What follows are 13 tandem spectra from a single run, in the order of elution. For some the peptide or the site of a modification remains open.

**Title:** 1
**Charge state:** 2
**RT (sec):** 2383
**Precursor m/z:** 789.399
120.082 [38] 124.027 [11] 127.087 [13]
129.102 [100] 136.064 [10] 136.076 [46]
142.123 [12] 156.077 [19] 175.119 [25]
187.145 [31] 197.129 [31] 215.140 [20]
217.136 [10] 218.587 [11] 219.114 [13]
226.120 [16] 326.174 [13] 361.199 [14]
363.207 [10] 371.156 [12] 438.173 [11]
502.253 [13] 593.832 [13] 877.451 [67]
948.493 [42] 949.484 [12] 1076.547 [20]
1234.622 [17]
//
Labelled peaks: 120.08 [imm(F)] | 187.15 [a2] | 197.13 [b2-H2O] | 215.14 [b2] | 219.11 [int AF] | 326.17 [b3-H2O] | 502.25 [b5] | 877.45 [y9] | 948.49 [y10] | 1076.55 [y11] | 1234.62 [y13]
Suggested sequence: LTESAQAPTRGSAFAA
Probability correct: 90%
Modifications: none
Molecular formula: C67H108N20O24
Cleavages seen: 5 of 15
Specificity: one end was not made by the enzyme

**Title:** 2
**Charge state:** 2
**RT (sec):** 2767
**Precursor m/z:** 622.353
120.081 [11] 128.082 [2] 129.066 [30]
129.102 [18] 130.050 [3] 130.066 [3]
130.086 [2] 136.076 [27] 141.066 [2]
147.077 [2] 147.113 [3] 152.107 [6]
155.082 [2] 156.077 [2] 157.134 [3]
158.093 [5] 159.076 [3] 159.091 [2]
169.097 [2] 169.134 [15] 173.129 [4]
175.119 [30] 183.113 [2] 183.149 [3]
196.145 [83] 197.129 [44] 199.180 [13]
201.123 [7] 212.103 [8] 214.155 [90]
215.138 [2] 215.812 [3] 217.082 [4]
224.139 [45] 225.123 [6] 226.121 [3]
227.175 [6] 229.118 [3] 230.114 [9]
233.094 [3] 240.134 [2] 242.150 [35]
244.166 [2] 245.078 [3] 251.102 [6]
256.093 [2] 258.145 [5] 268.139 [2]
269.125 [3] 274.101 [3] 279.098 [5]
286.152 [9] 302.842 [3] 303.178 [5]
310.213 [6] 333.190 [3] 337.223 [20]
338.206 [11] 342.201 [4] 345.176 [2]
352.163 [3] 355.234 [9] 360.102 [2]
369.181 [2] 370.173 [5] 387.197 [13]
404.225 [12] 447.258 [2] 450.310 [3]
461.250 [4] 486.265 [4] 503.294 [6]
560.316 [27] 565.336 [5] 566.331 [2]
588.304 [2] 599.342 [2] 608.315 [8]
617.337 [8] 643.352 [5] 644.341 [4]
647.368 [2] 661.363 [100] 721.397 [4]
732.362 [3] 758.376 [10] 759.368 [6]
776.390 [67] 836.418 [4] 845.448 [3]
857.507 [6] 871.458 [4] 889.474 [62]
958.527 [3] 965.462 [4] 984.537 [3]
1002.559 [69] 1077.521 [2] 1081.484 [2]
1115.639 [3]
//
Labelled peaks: 141.07 [int TG-H2O] | 158.09 [y1-NH3] | 159.08 [int TG] | 173.13 [int VT-CO] | 175.12 [y1] | 183.11 [int VT-H2O] | 199.18 [int II-CO] | 201.12 [int VT] | 212.10 [int TQ-H2O] | 214.16 [a2] | 217.08 [int DT] | 224.14 [b2-H2O] | 225.12 [b2-NH3] | 227.18 [int II] | 229.12 [int LD] | 230.11 [int TQ] | 240.13 [int TGV-H2O] | 242.15 [b2] | 256.09 [int DTG-H2O] | 258.15 [int TGV] | 274.10 [int DTG] | 286.15 [y2-NH3] | 303.18 [y2] | 337.22 [b3-H2O] | 338.21 [b3-NH3] | 342.20 [int ILD] | 355.23 [b3] | 387.20 [y3-NH3] | 404.23 [y3] | 450.31 [b4-H2O] | 486.27 [y4-NH3] | 503.29 [y4] | 560.32 [y5] | 565.34 [b5-H2O] | 643.35 [y6-H2O] | 644.34 [y6-NH3] | 661.36 [y6] | 758.38 [y7-H2O] | 759.37 [y7-NH3] | 776.39 [y7] | 871.46 [y8-H2O] | 889.47 [y8] | 1002.56 [y9] | 1115.64 [y10]
Suggested sequence: QIILDTGVTQR
Probability correct: 75%

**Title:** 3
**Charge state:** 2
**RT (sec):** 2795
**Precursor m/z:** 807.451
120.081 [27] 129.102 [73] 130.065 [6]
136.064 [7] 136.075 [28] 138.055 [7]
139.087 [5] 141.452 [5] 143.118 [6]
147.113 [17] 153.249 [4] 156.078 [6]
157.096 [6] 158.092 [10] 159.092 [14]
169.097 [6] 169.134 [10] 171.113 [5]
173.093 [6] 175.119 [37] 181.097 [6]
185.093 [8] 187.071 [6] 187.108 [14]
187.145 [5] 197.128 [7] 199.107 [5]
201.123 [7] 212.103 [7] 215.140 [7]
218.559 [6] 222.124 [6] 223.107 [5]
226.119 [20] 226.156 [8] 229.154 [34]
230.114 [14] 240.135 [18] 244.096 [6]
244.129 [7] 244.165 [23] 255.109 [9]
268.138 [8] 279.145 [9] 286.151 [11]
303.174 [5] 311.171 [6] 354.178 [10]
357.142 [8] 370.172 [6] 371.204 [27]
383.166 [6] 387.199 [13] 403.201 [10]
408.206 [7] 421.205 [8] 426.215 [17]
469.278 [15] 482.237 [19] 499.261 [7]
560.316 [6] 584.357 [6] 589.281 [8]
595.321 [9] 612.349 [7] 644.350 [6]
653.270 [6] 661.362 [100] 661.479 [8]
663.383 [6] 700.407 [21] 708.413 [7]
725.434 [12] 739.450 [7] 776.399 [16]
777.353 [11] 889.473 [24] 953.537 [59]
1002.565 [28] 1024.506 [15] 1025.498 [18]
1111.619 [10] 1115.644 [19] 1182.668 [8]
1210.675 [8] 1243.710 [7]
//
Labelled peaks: 129.10 [int GV-CO] | 157.10 [int GV] | 158.09 [y1-NH3] | 175.12 [y1] | 187.11 [a2] | 201.12 [int VT] | 212.10 [int TQ-H2O] | 230.11 [int TQ] | 286.15 [y2-NH3] | 303.17 [y2] | 354.18 [b3-NH3] | 371.20 [b3] | 387.20 [y3-NH3] | 482.24 [b4-NH3] | 499.26 [b4] | 560.32 [y5] | 595.32 [b5-NH3] | 612.35 [b5] | 661.36 [y6] | 700.41 [y12(2+)] | 708.41 [b6-NH3] | 725.43 [b6] | 776.40 [y7] | 889.47 [y8] | 953.54 [b8] | 1002.57 [y9] | 1111.62 [b10] | 1115.64 [y10] | 1210.68 [b11] | 1243.71 [y11]
Suggested sequence: VDRQIILDTGVTQR
Probability correct: 75%

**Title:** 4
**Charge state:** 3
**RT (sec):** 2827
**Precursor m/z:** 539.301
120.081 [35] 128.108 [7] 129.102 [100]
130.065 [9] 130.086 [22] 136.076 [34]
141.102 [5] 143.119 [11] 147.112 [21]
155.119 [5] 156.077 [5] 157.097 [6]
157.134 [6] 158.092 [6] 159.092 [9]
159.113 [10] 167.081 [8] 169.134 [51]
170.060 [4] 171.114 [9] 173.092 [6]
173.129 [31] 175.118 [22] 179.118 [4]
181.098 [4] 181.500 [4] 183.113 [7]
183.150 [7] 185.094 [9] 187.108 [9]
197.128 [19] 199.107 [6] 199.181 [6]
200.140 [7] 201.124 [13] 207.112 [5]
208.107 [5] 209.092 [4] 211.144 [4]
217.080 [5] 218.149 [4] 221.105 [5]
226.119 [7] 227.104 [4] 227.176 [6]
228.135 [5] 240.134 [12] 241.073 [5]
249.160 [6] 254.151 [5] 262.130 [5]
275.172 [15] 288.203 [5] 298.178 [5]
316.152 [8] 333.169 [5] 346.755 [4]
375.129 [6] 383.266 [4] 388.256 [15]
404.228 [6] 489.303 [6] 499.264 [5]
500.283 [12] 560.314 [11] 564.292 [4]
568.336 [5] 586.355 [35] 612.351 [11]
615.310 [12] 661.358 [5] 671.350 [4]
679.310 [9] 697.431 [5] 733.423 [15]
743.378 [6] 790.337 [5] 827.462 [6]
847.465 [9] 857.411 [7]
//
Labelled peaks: 120.08 [imm(F)] | 129.10 [y1-H2O] | 130.09 [y1-NH3] | 147.11 [y1] | 169.13 [a2] | 179.12 [b2-H2O] | 197.13 [b2] | 200.14 [y2-H2O] | 201.12 [y2-NH3] | 218.15 [y2] | 275.17 [y3] | 298.18 [b3] | 316.15 [int TVD] | 388.26 [y4] | 489.30 [y5] | 564.29 [b10(2+)] | 568.34 [y6-H2O] | 586.36 [y6] | 671.35 [b12(2+)] | 733.42 [y7] | 847.47 [y8]
Suggested sequence: PVTVDEKNFPTLGAK
Probability correct: 90%
Modifications: none
Molecular formula: C73H118N18O23
Cleavages seen: 10 of 14
Specificity: one end was not made by the enzyme

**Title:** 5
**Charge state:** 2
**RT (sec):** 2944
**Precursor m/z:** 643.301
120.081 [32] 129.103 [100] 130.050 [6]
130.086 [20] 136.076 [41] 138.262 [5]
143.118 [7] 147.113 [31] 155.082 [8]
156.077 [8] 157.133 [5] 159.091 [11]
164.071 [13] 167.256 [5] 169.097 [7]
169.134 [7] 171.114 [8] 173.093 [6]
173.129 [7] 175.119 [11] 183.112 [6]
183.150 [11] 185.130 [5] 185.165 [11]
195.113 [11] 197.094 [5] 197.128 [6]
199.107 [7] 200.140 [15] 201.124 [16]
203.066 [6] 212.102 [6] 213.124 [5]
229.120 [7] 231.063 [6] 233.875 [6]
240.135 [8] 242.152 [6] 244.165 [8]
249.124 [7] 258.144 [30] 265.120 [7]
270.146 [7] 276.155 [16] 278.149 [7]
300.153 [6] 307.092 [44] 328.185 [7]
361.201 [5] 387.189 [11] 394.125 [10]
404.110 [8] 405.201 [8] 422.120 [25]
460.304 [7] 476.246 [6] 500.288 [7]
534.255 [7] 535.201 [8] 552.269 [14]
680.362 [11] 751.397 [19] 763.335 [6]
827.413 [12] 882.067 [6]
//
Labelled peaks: 120.08 [imm(F)] | 129.10 [y1-H2O] | 130.09 [y1-NH3] | 136.08 [imm(Y)] | 147.11 [y1] | 157.13 [int LA-CO] | 164.07 [a1] | 185.13 [int LA] | 200.14 [int AK] | 201.12 [int DL-CO] | 203.07 [int DD-CO] | 229.12 [int DL] | 231.06 [int DD] | 258.14 [y2-H2O] | 276.16 [y2] | 300.15 [int DLA] | 307.09 [b2] | 387.19 [y3-H2O] | 394.13 [a3] | 404.11 [b3-H2O] | 405.20 [y3] | 422.12 [b3] | 534.26 [y4-H2O] | 535.20 [b4] | 552.27 [y4] | 680.36 [y5] | 751.40 [y6]
Suggested sequence: [+27.9949]-YDDLAKFEEK
Probability correct: 85%
Modifications: formylation on the N-terminus
Molecular formula: C58H84N12O21
Cleavages seen: 8 of 9

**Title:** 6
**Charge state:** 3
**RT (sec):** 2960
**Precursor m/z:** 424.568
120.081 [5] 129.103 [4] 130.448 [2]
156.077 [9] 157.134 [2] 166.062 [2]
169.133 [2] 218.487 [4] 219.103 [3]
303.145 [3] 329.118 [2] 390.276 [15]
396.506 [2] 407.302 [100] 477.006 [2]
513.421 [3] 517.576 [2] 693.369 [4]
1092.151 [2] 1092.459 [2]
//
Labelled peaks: 120.08 [imm(F)] | 156.08 [y1] | 303.15 [y2] | 693.37 [y6]
Suggested sequence: NTIIHPPPVFH
Probability correct: 70%

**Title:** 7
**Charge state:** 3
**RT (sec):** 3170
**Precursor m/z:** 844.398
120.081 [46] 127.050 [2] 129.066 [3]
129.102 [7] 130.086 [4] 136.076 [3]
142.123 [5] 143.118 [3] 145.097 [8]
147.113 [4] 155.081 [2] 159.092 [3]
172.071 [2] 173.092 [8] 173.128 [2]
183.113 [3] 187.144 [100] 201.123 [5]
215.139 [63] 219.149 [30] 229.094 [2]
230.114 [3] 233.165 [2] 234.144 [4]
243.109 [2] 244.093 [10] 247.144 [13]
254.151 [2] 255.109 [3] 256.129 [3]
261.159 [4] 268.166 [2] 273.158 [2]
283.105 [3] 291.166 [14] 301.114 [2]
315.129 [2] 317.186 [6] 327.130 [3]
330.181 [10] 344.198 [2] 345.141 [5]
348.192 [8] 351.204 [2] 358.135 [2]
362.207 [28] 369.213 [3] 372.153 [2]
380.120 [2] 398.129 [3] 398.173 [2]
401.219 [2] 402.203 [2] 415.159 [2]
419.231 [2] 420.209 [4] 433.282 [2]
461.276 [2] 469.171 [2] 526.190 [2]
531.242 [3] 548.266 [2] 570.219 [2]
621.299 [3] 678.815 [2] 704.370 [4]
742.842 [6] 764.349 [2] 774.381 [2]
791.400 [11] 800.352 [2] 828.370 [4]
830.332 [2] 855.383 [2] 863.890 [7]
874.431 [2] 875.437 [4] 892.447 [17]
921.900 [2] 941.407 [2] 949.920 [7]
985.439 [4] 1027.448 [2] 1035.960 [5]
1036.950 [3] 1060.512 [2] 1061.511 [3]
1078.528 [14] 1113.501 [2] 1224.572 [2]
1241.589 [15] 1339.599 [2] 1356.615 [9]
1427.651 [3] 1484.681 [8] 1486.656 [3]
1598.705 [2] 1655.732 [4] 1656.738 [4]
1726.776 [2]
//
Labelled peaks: 120.08 [imm(F)] | 129.07 [int AG] | 129.10 [y1-H2O] | 130.09 [y1-NH3] | 136.08 [imm(Y)] | 145.10 [int TA-CO] | 147.11 [y1] | 155.08 [int TA-H2O] | 159.09 [imm(W)] | 172.07 [int GN] | 173.09 [int TA] | 173.13 [int VT-CO] | 183.11 [int VT-H2O] | 187.14 [a2] | 201.12 [int VT] | 215.14 [b2] | 219.15 [int FV-CO] | 229.09 [int GNG] | 230.11 [int TAG] | 233.17 [int IF-CO] | 234.14 [y2] | 243.11 [int AGN] | 244.09 [int AGD] | 247.14 [int FV] | 261.16 [int IF] | 273.16 [y3-H2O] | 291.17 [y3] | 301.11 [int GDAG] | 315.13 [int QEG] | 330.18 [int FVT-H2O] | 344.20 [b3-H2O] | 345.14 [int TAGD] | 348.19 [int FVT] | 358.14 [int DAGN] | 362.21 [b3] | 402.20 [y4-H2O] | 419.23 [int FVTA] | 420.21 [y4] | 433.28 [a4] | 461.28 [b4] | 531.24 [y5-NH3] | 548.27 [y5] | 621.30 [y10(2+)] | 678.82 [y11(2+)] | 704.37 [y6] | 742.84 [y13(2+)] | 774.38 [y7-NH3] | 791.40 [y7] | 828.37 [y15(2+)] | 855.38 [y16-NH3(2+)] | 863.89 [y16(2+)] | 874.43 [y8-H2O] | 892.45 [y8] | 941.41 [y18-NH3(2+)] | 949.92 [y18(2+)] | 985.44 [y19(2+)] | 1027.45 [y20-NH3(2+)] | 1035.96 [y20(2+)] | 1060.51 [y9-H2O] | 1061.51 [y9-NH3] | 1078.53 [y9] | 1224.57 [y10-NH3] | 1241.59 [y10] | 1339.60 [y11-NH3] | 1356.62 [y11] | 1427.65 [y12] | 1484.68 [y13] | 1598.71 [y14] | 1655.73 [y15] | 1656.74 [y15 13C] | 1726.78 [y16]
Suggested sequence: TIFVTAGDAGNGADYWTSRQEGSK
Probability correct: 75%

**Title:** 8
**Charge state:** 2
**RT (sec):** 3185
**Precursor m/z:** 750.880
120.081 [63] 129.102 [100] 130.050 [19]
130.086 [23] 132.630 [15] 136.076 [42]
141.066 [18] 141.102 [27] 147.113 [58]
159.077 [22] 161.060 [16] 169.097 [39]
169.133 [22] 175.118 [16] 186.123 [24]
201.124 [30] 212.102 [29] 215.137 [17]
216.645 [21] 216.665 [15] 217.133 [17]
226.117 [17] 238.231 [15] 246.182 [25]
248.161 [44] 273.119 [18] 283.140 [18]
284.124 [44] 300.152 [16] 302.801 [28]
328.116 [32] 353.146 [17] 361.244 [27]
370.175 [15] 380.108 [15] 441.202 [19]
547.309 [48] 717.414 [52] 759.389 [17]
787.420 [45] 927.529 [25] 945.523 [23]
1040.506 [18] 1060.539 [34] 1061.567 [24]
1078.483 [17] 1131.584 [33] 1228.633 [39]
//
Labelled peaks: 129.10 [y1-H2O] | 130.09 [y1-NH3] | 141.07 [b2-H2O] | 147.11 [y1] | 159.08 [b2] | 248.16 [y2] | 273.12 [b3] | 283.14 [int NPA] | 284.12 [int PAD] | 353.15 [b4-NH3] | 361.24 [y3] | 370.18 [b4] | 441.20 [b5] | 547.31 [y5] | 717.41 [y7] | 927.53 [y9-H2O] | 945.52 [y9] | 1060.54 [y10] | 1131.58 [y11] | 1228.63 [y12]
Suggested sequence: ASNPADS[+27.9949]LGLGELTK
Probability correct: 90%
Modifications: formylation on S7
Molecular formula: C63H105N17O25
Cleavages seen: 10 of 14

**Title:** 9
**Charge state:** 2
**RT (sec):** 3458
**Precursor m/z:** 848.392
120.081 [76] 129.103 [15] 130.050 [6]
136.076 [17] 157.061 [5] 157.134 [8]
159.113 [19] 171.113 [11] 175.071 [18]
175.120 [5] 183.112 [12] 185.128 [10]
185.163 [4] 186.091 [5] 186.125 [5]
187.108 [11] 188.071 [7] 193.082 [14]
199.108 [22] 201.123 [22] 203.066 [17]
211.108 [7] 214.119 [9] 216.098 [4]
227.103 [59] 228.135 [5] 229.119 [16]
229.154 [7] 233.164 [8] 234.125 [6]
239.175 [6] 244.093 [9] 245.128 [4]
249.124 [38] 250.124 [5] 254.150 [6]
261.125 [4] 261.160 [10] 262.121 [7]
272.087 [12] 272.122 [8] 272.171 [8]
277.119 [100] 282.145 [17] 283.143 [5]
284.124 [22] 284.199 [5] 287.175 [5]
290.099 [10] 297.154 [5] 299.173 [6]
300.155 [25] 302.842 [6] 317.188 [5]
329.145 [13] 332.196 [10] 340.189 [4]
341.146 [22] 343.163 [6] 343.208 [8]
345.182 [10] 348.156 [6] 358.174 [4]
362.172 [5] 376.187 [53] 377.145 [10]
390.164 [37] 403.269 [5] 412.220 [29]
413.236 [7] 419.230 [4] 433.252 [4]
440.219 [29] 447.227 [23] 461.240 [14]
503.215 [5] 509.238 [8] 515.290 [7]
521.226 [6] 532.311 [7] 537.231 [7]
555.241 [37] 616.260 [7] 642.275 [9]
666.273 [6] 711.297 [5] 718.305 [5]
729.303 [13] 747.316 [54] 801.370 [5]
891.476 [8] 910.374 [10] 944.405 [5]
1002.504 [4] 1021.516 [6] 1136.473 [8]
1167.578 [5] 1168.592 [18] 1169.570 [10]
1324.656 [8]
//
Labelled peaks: 120.08 [imm(F)] | 136.08 [imm(Y)] | 175.07 [y2-H2O] | 193.08 [y2] | 214.12 [int GGV] | 244.09 [int EGG] | 249.12 [a2] | 277.12 [b2] | 282.15 [int EVA-H2O] | 284.12 [int PEG] | 284.20 [int VAL] | 290.10 [y3-H2O] | 300.16 [int EVA] | 329.15 [int GGVD] | 340.19 [int LPE] | 341.15 [int PEGG] | 343.16 [int EGGV] | 358.17 [b3-H2O] | 376.19 [b3] | 390.16 [int PEY] | 419.23 [a4] | 447.23 [b4] | 503.22 [y6-H2O] | 521.23 [y6] | 555.24 [int PEGGVD] | 616.26 [int PEYPE] | 729.30 [y8-H2O] | 747.32 [y8] | 910.37 [y9] | 1136.47 [y11]
Suggested sequence: FEVALPEYPEGGVDSS
Probability correct: 99%
Modifications: none
Molecular formula: C76H110N16O28
Cleavages seen: 8 of 15
Specificity: one end was not made by the enzyme

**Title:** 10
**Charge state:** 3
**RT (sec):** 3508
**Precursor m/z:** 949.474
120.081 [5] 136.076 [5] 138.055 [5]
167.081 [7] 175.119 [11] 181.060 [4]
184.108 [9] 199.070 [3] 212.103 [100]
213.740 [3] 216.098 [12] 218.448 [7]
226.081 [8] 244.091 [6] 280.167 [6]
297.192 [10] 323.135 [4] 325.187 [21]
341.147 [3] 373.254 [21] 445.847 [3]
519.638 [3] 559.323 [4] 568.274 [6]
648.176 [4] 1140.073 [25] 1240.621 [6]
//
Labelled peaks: 136.08 [imm(Y)] | 175.12 [y1] | 212.10 [int PGG] | 216.10 [a2] | 226.08 [b2-H2O] | 244.09 [b2] | 280.17 [y5(2+)] | 323.14 [b3-H2O] | 325.19 [int PNI] | 341.15 [b3] | 373.25 [y3] | 559.32 [y5] | 568.27 [b5] | 1140.07 [y21(2+)] | 1240.62 [y10]
Suggested sequence: NEPNIPGGVSEAGLRDYYNQIADVVR
Probability correct: 90%
Modifications: none
Molecular formula: C123H192N36O42
Cleavages seen: 7 of 25
Specificity: one end was not made by the enzyme

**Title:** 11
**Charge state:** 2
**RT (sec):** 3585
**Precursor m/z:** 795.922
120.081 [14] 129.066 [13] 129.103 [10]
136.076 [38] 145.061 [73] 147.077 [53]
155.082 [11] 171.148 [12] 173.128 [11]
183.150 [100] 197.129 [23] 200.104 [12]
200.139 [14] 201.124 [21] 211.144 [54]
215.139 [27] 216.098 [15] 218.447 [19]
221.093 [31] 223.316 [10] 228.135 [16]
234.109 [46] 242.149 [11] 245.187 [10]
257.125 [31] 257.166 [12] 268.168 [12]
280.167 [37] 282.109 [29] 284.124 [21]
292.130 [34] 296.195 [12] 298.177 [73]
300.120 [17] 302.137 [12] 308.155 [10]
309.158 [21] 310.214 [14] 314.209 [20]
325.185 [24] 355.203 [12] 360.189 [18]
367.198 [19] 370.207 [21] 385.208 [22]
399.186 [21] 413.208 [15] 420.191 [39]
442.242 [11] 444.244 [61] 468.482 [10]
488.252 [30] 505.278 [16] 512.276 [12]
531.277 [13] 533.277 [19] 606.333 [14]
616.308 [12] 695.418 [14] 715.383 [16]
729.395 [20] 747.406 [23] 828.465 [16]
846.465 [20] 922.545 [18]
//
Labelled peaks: 129.07 [y2-H2O] | 136.08 [imm(Y)] | 147.08 [y2] | 216.10 [y3-H2O] | 221.09 [b2] | 234.11 [y3] | 257.13 [int GAQ] | 280.17 [int SPI-H2O] | 282.11 [int DSP-H2O] | 284.12 [int VDS-H2O] | 292.13 [b3] | 296.20 [int TIV-H2O] | 298.18 [int SPI] | 300.12 [int DSP] | 302.14 [int VDS] | 314.21 [int TIV] | 370.21 [int GAQI] | 385.21 [int SPIS] | 399.19 [int VDSP] | 420.19 [b4] | 444.24 [y5] | 505.28 [a5] | 531.28 [y6] | 533.28 [b5] | 616.31 [b6-H2O] | 729.40 [b7-H2O] | 747.41 [b7] | 828.47 [b8-H2O] | 846.47 [b8]
Suggested sequence: YGAQITIVVDSPISGA
Probability correct: 50%
Next best: YGAQITLVVDSPISGA (prob. 50%)

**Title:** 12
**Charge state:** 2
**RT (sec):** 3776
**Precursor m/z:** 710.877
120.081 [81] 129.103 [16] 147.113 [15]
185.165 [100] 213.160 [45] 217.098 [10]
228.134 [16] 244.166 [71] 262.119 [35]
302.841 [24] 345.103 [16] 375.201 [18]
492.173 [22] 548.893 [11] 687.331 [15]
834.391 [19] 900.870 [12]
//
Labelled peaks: 120.08 [imm(F)] | 129.10 [y1-H2O] | 147.11 [y1] | 185.17 [a2] | 213.16 [b2] | 228.13 [int NL] | 244.17 [y2] | 262.12 [int FN] | 345.10 [int DND] | 375.20 [int FNL] | 492.17 [int FDND] | 687.33 [y6]
Suggested sequence: IVFNLFDNDVPK
Probability correct: 90%
Modifications: none
Molecular formula: C67H101N15O19
Cleavages seen: 4 of 11

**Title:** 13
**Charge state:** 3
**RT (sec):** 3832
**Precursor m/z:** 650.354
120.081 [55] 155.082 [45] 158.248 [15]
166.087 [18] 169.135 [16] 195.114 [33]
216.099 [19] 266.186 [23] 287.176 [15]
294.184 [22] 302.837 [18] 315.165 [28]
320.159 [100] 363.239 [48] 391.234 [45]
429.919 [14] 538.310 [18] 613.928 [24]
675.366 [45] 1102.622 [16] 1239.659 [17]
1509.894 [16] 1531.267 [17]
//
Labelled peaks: 120.08 [imm(F)] | 155.08 [int PG] | 166.09 [y1] | 195.11 [int PP] | 216.10 [b2] | 287.18 [a3] | 294.18 [int PPV] | 315.17 [b3] | 320.16 [y3] | 391.23 [int PPPV] | 675.37 [int PPPVFH] | 1102.62 [b10] | 1239.66 [b11]
Suggested sequence: NTVIHPPPVFHPPPVPGF
Probability correct: 85%
Modifications: none
Molecular formula: C96H137N23O21
Cleavages seen: 6 of 17
Specificity: one end was not made by the enzyme

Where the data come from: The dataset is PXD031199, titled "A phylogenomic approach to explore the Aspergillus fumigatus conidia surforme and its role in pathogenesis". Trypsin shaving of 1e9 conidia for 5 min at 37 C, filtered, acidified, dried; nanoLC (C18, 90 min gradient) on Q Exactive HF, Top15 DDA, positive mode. The sample: material: conidial surface peptides (trypsin shaving); medium: potato dextrose agar. The proteins underwent trypsin digestion. Spectra from Q Exactive HF.